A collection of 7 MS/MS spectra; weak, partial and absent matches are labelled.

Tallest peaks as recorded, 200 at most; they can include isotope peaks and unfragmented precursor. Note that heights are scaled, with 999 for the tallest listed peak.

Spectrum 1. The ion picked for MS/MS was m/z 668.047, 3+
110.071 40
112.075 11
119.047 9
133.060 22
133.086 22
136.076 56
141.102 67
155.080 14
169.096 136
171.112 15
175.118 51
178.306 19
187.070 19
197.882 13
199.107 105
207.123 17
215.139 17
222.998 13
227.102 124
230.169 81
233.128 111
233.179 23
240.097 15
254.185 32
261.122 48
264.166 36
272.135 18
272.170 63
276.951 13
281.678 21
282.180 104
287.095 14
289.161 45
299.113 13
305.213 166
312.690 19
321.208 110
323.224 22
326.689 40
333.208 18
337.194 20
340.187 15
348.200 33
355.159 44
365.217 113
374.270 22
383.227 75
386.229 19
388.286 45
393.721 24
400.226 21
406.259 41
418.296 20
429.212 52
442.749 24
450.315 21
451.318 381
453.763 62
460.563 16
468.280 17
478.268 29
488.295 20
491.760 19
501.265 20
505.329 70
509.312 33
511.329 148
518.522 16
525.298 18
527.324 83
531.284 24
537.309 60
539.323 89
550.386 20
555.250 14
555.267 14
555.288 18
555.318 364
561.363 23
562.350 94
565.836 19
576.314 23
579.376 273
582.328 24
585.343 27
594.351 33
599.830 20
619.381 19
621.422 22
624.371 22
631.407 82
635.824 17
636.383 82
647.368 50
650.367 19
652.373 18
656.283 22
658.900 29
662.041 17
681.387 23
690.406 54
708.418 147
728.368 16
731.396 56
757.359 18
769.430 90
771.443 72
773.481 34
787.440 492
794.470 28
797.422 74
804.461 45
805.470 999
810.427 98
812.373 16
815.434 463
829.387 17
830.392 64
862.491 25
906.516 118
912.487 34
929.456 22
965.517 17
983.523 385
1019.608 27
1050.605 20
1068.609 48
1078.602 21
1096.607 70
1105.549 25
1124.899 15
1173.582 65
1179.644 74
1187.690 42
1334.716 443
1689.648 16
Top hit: [TMTpro]-P[Oxidation]HPYPALTPEQK[TMTpro]
Posterior probability: 0.45
Not ruled out: [TMTpro]-PH[Oxidation]PYPALTPEQK[TMTpro] (prob. 0.20); [TMTpro]-PHP[Oxidation]YPALTPEQK[TMTpro] (prob. 0.05); none of these (prob. 0.30)
Ion assignments, taking the likeliest candidate: 110.071 = immonium H, 136.076 = immonium Y, 141.102 = PA-CO internal, 169.096 = PA internal, 171.112 = TP-CO internal, 199.107 = TP internal, 215.139 = LT internal, 227.102 = PE internal, 233.128 = PY-CO internal, 261.122 = PY internal, 281.678 = y2-NH3 2+, 282.180 = PAL internal, 305.213 = whole tag, 326.689 = b3 2+, 355.159 = PEQ internal, 383.227 = PALT internal, 429.212 = PYPA internal, 451.318 = y1, 453.763 = y5 2+, 527.324 = a2, 537.309 = b2-H2O, 555.318 = b2, 561.363 = y2-H2O, 562.350 = y2-NH3, 579.376 = y2, 585.343 = y8-H2O 2+, 594.351 = y8 2+, 624.371 = a3, 652.373 = b3, 662.041 = precursor-H2O 3+, 690.406 = y3-H2O, 708.418 = y3, 787.440 = a4, 797.422 = b4-H2O, 805.470 = y4, 815.434 = b4, 906.516 = y5, 912.487 = b5, 965.517 = b6-H2O, 983.523 = b6, 1019.608 = y6, 1068.609 = a7, 1078.602 = b7-H2O, 1096.607 = b7, 1179.644 = b8-H2O, 1187.690 = y8

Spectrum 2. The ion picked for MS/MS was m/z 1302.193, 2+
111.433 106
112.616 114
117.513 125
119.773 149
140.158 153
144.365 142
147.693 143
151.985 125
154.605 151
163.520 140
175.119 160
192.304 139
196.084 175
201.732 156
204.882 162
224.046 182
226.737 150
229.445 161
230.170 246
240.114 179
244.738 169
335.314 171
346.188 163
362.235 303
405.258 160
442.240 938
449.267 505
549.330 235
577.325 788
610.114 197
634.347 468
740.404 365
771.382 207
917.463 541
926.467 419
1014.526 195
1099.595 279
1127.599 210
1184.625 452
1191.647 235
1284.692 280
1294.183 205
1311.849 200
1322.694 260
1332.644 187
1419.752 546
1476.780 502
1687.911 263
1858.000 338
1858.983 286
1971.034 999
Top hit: [TMTpro]-GSQGP[Oxidation]P[Oxidation]GPIGPP[Oxidation]GLIGEQGIP[Oxidation]GPR
Posterior probability: 0.65
Not ruled out: none of these (prob. 0.35)
Ion assignments: 175.119 = y1, 362.235 = b1, 442.240 = y4, 449.267 = b2, 549.330 = a3, 577.325 = b3, 634.347 = b4, 740.404 = y7, 917.463 = b7, 926.467 = y9, 1127.599 = b9, 1184.625 = b10, 1191.647 = y12-H2O, 1322.694 = y13, 1419.752 = y14, 1476.780 = y15

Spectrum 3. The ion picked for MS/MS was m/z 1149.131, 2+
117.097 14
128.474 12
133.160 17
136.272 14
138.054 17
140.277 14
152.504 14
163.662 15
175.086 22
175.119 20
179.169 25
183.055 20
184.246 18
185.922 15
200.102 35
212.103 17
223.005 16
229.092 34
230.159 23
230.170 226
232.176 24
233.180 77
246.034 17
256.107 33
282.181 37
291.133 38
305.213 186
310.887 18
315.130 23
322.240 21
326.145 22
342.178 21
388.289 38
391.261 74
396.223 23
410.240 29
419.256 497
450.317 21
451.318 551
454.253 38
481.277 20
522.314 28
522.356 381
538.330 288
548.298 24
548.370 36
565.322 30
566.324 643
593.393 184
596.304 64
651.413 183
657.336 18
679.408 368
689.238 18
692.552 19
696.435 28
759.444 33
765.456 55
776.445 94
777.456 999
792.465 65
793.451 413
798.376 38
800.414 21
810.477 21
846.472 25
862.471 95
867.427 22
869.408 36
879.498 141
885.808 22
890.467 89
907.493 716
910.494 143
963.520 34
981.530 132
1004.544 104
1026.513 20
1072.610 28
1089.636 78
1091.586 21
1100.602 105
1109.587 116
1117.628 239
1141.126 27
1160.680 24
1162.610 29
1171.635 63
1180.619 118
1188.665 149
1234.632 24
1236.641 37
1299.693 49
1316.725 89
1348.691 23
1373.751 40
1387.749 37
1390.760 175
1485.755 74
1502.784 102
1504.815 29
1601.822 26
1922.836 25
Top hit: [TMTpro]-NFINNPLAQADW[Oxidation]AAK[TMTpro]
Posterior probability: 0.90
Mods: a TMTpro tag on the N-terminus, oxidation on W12 and a TMTpro tag on K15
Formula: C92[13C]14H163N23[15N]4O29
Bond coverage: 14 of 14
Species: Mus musculus
Ion assignments: 200.102 = AQ internal, 212.103 = NP internal, 229.092 = NN internal, 282.181 = PLA internal, 305.213 = whole tag, 315.130 = QAD internal, 326.145 = NNP internal, 342.178 = INN internal, 391.261 = a1, 396.223 = NPLA internal, 410.240 = PLAQ internal, 419.256 = b1, 451.318 = y1, 481.277 = PLAQA internal, 522.356 = y2, 538.330 = a2, 566.324 = b2, 593.393 = y3, 596.304 = PLAQAD internal, 651.413 = a3, 679.408 = b3, 765.456 = a4, 777.456 = y4-H2O, 793.451 = b4, 879.498 = a5, 890.467 = b5-NH3, 907.493 = b5, 910.494 = y5, 963.520 = y6-H2O, 981.530 = y6, 1004.544 = b6, 1089.636 = a7, 1091.586 = y7-H2O, 1100.602 = b7-NH3, 1109.587 = y7, 1117.628 = b7, 1162.610 = y8-H2O, 1171.635 = b8-NH3, 1180.619 = y8, 1188.665 = b8, 1299.693 = b9-NH3, 1316.725 = b9, 1387.749 = b10, 1390.760 = y10, 1485.755 = b11-NH3, 1502.784 = b11, 1504.815 = y11, 1601.822 = y12-NH3

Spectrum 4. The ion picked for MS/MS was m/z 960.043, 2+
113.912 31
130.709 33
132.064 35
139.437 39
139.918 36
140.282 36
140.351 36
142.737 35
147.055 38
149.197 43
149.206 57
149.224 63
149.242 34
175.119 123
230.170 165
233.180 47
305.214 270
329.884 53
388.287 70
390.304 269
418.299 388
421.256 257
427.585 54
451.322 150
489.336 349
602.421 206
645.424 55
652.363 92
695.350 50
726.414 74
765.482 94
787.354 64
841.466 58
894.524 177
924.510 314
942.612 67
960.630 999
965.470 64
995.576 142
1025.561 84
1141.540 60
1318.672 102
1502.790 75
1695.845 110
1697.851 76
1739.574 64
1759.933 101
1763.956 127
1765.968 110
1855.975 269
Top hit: [TMTpro]-IALYETPTGW[Dioxidation]K[TMTpro]
Posterior probability: 0.90
Mods: a TMTpro tag on the N-terminus, dioxidation on W10 and a TMTpro tag on K11
Formula: C77[13C]14H141N15[15N]4O25
Bond coverage: 8 of 10
Species: Mus musculus
Ion assignments: 305.214 = whole tag, 390.304 = a1, 418.299 = b1, 451.322 = y1, 489.336 = b2, 602.421 = b3, 652.363 = y2-NH3, 726.414 = y3, 765.482 = b4, 894.524 = b5, 924.510 = y5, 995.576 = b6, 1025.561 = y6

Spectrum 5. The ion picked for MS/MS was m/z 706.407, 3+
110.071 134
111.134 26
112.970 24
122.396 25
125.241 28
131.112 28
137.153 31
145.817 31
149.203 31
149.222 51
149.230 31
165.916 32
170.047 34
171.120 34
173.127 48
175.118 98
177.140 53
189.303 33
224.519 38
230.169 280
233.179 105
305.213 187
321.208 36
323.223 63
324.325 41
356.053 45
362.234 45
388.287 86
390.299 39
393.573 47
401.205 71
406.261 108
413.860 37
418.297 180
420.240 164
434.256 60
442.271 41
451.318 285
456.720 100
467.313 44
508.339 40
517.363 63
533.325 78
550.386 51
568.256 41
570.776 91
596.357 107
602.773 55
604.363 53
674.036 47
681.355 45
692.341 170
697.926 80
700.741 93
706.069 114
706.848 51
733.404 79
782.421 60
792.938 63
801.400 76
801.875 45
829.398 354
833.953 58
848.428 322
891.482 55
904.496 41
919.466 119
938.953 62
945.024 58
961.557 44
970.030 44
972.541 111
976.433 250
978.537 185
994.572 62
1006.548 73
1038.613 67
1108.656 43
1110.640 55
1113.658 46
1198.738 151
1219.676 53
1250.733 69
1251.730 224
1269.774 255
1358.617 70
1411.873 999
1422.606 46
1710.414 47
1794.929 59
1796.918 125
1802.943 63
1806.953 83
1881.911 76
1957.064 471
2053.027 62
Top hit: [TMTpro]-DLAEDAPW[Dioxidation]K[TMTpro]K[TMTpro]
Posterior probability: 0.90
Mods: a TMTpro tag on the N-terminus, dioxidation on W8, a TMTpro tag on K9 and a TMTpro tag on K10
Formula: C77[13C]21H156N16[15N]6O28
Bond coverage: 7 of 9
Ion assignments: 305.213 = whole tag, 420.240 = b1, 451.318 = y1, 533.325 = b2, 604.363 = b3, 733.404 = b4, 792.938 = y8 2+, 833.953 = b9 2+, 848.428 = b5, 919.466 = b6, 1198.738 = y4, 1269.774 = y5

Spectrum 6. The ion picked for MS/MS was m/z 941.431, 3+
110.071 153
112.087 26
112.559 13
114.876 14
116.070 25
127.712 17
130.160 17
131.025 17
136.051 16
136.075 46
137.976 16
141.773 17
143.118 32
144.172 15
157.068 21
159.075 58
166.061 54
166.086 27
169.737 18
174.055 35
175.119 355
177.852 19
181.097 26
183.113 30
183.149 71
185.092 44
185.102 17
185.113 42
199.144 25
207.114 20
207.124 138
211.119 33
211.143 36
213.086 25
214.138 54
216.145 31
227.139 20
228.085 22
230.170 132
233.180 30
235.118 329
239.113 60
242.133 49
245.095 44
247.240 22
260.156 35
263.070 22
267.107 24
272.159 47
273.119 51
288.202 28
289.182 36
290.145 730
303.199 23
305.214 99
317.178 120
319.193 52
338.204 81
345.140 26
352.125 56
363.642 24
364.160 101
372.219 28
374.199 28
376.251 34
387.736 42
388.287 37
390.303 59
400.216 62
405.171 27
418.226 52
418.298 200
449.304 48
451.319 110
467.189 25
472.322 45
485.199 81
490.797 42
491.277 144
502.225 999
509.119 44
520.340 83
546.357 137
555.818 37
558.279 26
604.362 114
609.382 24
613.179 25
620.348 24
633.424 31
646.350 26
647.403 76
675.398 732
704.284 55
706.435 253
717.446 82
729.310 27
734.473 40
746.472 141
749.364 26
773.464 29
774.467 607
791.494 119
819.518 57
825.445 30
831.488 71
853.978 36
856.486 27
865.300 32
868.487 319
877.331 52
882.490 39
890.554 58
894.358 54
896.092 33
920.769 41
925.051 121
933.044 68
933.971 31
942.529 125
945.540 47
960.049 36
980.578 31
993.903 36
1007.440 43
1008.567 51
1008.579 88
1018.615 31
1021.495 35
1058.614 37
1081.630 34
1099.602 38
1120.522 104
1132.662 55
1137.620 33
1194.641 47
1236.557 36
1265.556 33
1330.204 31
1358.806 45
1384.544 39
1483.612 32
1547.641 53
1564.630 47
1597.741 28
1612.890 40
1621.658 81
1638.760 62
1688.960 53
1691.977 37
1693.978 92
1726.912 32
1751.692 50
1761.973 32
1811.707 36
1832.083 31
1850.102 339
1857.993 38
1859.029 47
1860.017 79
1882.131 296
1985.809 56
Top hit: [+304.2071]-LQEVPHEGPM[+15.9949]C[+45.9877]DLLW[+3.9949]SDPDDR
Posterior probability: 0.35
Not ruled out: none of these (prob. 0.65)
Ion assignments: 110.071 = immonium H, 112.087 = immonium R-NH3, 175.119 = y1, 185.092 = DP-CO internal, 207.124 = PH-CO internal, 213.086 = DP internal, 235.118 = PH internal, 239.113 = HE-CO internal, 245.095 = PM[+15.9949] internal, 267.107 = HE internal, 273.119 = y2-NH3, 290.145 = y2, 305.214 = whole tag, 364.160 = PHE internal, 390.303 = a1, 405.171 = y3, 418.298 = b1, 485.199 = y4-NH3, 502.225 = y4, 509.119 = PM[+15.9949]C[+45.9877]D internal, 546.357 = b2, 646.350 = b9 2+, 647.403 = a3, 675.398 = b3, 704.284 = y6, 746.472 = a4, 774.467 = b4, 877.331 = y7-NH3, 894.358 = y7, 980.578 = a6, 1007.440 = y8, 1008.579 = b6, 1120.522 = y9, 1137.620 = b7, 1194.641 = b8, 1384.544 = y11, 1564.630 = y13-CH4SO, 1621.658 = y14-CH4SO, 1638.760 = b12-CH4SO

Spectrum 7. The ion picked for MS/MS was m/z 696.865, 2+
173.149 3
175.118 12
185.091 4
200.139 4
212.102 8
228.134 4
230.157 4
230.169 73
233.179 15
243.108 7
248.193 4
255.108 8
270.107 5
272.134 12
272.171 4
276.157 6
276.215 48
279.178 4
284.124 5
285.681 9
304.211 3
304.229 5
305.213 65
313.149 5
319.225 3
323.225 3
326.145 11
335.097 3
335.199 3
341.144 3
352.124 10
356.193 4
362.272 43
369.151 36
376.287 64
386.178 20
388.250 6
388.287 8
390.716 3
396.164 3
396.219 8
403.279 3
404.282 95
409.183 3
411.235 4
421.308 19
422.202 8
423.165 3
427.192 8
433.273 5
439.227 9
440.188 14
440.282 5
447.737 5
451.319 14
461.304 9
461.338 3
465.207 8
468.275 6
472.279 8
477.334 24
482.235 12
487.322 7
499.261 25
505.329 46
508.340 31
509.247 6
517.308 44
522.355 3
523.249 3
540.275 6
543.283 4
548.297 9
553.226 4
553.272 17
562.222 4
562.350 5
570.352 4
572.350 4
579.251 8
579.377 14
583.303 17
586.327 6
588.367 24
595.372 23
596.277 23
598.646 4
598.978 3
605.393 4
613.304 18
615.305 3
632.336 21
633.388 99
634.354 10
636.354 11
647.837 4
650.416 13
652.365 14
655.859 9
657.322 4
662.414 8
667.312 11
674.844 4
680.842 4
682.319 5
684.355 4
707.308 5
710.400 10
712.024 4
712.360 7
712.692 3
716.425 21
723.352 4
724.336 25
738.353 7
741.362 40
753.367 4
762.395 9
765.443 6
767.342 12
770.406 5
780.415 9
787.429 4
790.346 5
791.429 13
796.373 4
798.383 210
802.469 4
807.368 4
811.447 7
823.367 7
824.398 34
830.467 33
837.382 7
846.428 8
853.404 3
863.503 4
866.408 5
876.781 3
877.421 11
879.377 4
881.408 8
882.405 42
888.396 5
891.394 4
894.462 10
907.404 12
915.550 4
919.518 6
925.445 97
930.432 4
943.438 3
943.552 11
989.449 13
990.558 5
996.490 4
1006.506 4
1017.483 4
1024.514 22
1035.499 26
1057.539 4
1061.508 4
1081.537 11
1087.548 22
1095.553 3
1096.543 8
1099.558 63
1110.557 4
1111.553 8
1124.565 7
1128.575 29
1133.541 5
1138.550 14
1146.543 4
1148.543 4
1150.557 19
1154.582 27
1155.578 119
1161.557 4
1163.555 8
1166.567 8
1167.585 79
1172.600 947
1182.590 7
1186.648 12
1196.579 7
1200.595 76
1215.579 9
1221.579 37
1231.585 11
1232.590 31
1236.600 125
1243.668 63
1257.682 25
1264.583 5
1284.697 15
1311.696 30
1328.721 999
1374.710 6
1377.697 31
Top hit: [TMTpro]-VTM[Oxidation]QNLND[Dehydrated]R
Posterior probability: 0.40
Not ruled out: none of these (prob. 0.60)
Ion assignments: 175.118 = y1, 255.108 = y2-NH3, 272.134 = y2, 305.213 = whole tag, 369.151 = y3-NH3, 376.287 = a1, 386.178 = y3, 404.282 = b1, 477.334 = a2, 482.235 = y4-NH3, 487.322 = b2-H2O, 499.261 = y4, 505.329 = b2, 588.367 = b3-CH4SO, 596.277 = y5-NH3, 613.304 = y5, 634.354 = b3-H2O, 652.365 = b3, 716.425 = b4-CH4SO, 723.352 = y6-H2O, 724.336 = y6-NH3, 741.362 = y6, 780.415 = b4, 824.398 = y7-CH4SO, 830.467 = b5-CH4SO, 888.396 = y7, 894.462 = b5, 925.445 = y8-CH4SO, 943.552 = b6-CH4SO, 989.449 = y8, 1200.595 = b8-H2O

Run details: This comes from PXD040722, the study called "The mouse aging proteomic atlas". The sample originates from Mus musculus. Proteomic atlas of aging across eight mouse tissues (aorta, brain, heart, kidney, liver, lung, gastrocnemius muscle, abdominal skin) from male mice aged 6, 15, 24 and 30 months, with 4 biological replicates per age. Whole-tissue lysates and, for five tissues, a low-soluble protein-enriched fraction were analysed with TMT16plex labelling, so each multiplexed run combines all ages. Peptides were generated by digestion with trypsin. The mass spectrometer used for acquisition was Orbitrap Fusion Lumos.